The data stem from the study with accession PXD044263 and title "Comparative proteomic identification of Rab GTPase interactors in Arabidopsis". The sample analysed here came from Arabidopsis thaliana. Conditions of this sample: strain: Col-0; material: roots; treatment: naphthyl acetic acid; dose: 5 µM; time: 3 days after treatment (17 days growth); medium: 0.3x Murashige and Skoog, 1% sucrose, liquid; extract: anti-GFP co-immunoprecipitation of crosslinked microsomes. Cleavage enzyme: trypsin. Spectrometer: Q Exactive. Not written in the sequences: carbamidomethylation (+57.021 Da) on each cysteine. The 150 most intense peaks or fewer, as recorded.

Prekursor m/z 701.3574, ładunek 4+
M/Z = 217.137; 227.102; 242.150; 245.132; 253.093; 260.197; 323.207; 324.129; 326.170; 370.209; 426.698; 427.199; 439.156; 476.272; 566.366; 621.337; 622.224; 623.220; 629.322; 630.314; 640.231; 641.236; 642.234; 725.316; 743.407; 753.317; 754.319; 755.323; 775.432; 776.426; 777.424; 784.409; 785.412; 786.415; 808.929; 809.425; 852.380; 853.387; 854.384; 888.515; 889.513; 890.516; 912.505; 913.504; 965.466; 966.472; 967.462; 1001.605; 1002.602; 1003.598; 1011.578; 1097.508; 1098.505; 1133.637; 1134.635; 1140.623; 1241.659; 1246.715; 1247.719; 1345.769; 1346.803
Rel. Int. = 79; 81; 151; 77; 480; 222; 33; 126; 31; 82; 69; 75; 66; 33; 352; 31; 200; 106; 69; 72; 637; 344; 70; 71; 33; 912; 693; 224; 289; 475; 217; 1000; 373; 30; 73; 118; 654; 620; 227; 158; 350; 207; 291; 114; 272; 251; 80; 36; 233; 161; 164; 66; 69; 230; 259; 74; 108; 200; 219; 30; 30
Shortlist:
#1 LQQLMSEEQVFDLTEVKPHEFVR (strong, 90%)
Mods: none | Precursor mass error: -1.9 ppm | Intensity explained: 20% | Cleavages seen: 8 of 22 | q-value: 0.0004 | Observed mass: 2801.400 Da
Assignments:
b2	242.15
b3	370.21
y10(2+)	621.34
y6	784.41
y6 M+1	785.41
y6 M+2	786.42
y13(2+)	808.93
y13(2+) M+1	809.43
y7	912.51
y7 M+1	913.50
y8	1011.58
y9	1140.62
y10	1241.66